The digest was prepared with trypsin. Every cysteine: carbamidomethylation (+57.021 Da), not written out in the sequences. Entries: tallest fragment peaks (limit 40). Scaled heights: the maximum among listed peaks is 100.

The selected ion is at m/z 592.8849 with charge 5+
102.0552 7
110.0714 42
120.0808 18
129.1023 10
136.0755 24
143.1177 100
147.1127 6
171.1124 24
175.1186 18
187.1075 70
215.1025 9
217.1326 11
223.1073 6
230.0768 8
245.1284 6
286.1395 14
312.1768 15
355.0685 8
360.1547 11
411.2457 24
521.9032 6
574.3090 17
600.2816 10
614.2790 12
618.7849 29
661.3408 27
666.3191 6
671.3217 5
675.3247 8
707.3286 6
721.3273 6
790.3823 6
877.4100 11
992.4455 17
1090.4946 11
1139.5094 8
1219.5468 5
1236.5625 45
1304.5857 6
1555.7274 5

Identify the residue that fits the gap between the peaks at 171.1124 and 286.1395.
With a residue mass of 115.0269, aspartate (D) matches the gap of 115.0271.

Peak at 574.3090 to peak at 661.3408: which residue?
A residue mass of 87.0320, that of serine (S), matches the observed gap of 87.0318.

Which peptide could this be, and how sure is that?
GLDVNDVTHVFNYHIPFDSESYVHR (prob. 99%)

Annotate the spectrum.
102.0552 immonium E | 110.0714 immonium H | 120.0808 immonium F | 136.0755 immonium Y | 143.1177 a2 | 171.1124 b2 | 175.1186 y1 | 187.1075 int. DV-CO | 215.1025 int. DV | 217.1326 int. PF-CO | 230.0768 int. ND | 245.1284 int. PF | 286.1395 b3 | 312.1768 y2 | 360.1547 int. PFD | 411.2457 y3 | 574.3090 y4 | 614.2790 b6 | 618.7849 y10^2 | 661.3408 y5 | 666.3191 y11-H2O^2 | 675.3247 y11^2 | 790.3823 y6 | 877.4100 y7 | 992.4455 y8 | 1139.5094 y9 | 1219.5468 y10-NH3 | 1236.5625 y10

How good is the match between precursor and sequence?
The calculated m/z equals 592.8851; accordingly, the error equals -0.3 ppm.

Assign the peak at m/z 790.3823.
At m/z 790.3823 the ion is y6, which denotes the last 6 residues (ESYVHR), charge 1+.

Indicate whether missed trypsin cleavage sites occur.
No site was missed.